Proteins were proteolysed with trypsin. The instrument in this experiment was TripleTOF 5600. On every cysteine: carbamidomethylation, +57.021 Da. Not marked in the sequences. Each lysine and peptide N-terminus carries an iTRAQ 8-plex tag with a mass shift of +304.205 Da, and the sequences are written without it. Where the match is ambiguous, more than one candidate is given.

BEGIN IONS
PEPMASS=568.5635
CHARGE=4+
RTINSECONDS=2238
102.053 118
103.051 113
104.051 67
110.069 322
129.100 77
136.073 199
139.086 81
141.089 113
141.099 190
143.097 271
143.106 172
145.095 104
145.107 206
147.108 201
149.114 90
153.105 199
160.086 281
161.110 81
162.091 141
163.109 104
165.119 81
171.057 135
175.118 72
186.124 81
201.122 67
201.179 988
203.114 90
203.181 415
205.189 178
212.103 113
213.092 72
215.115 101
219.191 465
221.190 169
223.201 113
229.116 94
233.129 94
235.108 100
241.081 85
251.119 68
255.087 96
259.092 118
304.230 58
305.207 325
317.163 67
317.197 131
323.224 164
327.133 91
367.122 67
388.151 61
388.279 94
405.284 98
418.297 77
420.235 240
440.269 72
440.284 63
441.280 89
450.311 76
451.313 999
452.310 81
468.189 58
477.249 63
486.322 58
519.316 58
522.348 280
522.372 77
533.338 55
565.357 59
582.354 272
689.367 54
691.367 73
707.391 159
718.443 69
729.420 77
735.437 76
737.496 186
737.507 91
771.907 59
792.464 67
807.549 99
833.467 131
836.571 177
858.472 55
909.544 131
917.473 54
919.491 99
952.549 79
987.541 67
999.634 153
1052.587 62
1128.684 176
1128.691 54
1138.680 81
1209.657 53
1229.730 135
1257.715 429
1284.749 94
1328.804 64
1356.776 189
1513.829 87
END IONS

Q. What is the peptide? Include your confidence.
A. DGKLDFEEFMK
Match probability: 0.99

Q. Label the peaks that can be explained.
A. 102.053 (imm. E), 104.051 (imm. M), 305.207 (whole tag), 420.235 (b1), 451.313 (y1), 477.249 (b2), 582.354 (y2), 707.391 (b7++), 729.420 (y3), 771.907 (b8++), 858.472 (y4), 909.544 (b3), 1284.749 (b6)